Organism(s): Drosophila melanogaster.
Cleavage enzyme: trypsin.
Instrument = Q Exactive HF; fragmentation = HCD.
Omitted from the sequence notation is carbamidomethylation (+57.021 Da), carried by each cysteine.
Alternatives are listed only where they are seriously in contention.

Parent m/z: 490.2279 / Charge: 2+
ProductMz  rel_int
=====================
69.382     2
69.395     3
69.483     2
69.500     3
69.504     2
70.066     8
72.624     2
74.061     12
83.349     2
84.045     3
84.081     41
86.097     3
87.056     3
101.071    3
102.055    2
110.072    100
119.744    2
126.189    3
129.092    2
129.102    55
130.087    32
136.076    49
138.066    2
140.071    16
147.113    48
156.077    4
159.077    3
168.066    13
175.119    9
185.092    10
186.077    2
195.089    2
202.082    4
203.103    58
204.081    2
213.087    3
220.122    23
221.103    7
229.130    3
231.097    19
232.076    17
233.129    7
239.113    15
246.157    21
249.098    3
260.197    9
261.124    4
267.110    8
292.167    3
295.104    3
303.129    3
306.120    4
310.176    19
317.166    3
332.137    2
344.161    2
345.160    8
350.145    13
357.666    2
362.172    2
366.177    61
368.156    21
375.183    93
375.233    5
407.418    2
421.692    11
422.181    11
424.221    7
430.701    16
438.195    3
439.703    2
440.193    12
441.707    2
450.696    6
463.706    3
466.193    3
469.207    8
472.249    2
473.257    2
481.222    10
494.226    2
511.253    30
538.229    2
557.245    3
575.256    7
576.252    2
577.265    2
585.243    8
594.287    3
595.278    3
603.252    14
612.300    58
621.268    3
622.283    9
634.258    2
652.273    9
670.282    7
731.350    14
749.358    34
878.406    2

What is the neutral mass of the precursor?
The neutral mass is 978.441 Da, from (m/z − 1.00728) × 2.

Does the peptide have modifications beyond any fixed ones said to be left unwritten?
No reportable modification.

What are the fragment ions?
110.072 -> immonium H | 375.183 -> y6++ | 366.177 -> y6-H2O++ | 612.300 -> y5 | 203.103 -> a2 | 129.102 -> y1-H2O | 136.076 -> immonium Y | 147.113 -> y1 | 84.081 -> immonium K-NH3 | 749.358 -> y6 | 130.087 -> y1-NH3 | 511.253 -> y4 | 368.156 -> b3 | 231.097 -> b2 | 310.176 -> y2 | 430.701 -> y7-H2O++ | 239.113 -> int HT | 731.350 -> y6-H2O | 350.145 -> b3-H2O | 74.061 -> a1 | 440.193 -> int HTSN | 481.222 -> prec-H2O++ | 652.273 -> b6-H2O | 267.110 -> int EH | 469.207 -> b4 | 424.221 -> y3 | 670.282 -> b6 | 221.103 -> int HT-H2O | 202.082 -> int SN | 84.045 -> immonium E-H2O | 87.056 -> immonium N | 292.167 -> y2-H2O | 249.098 -> int EH-H2O | 213.087 -> b2-H2O | 303.129 -> int TSN | 466.193 -> int TSNY | 594.287 -> y5-H2O | 595.278 -> y5-NH3 | 538.229 -> b5-H2O | 439.703 -> y7++ | 494.226 -> y4-NH3 | 102.055 -> immonium E | 878.406 -> y7

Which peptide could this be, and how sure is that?
TEHTSNYK (almost certain, 99%)

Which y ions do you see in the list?
y1, y2, y3, y4, y5, y6 and y7.